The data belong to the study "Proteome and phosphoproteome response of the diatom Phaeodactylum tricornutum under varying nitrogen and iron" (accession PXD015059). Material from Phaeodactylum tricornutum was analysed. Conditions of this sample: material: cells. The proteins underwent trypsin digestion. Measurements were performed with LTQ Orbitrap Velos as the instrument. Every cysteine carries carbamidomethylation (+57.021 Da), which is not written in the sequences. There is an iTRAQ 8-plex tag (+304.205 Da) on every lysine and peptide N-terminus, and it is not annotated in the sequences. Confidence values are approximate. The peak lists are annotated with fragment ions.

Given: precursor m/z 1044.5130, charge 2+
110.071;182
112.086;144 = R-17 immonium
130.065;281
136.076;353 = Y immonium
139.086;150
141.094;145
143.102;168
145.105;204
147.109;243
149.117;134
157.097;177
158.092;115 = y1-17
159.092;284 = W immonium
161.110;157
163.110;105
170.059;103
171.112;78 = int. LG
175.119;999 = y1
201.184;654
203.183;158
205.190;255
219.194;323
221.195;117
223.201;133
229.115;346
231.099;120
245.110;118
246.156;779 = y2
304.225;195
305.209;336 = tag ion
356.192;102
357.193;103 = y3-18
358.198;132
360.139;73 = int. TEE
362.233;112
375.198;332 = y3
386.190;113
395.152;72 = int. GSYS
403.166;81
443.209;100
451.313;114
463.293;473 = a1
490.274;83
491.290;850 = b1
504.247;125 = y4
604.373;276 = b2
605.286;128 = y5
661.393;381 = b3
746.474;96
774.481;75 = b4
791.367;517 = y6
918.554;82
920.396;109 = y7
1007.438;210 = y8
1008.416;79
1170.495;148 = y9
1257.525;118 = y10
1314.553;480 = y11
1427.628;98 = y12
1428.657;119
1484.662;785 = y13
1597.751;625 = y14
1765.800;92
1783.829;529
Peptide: WLGIGSYSEWTEEAR - 0.99
Mods: only the fixed ones
Molecular formula: C88[13C]7H138N23[15N]O29
Precursor mass error: -7.3 ppm
Explained intensity: 59%
Bond coverage: 14 of 14
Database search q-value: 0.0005
Protein: phosphoenolpyruvate carboxylase (ptpepc1, F1SXA1)
Neutral mass: 2087.011 Da
Order not shown by the fragments: none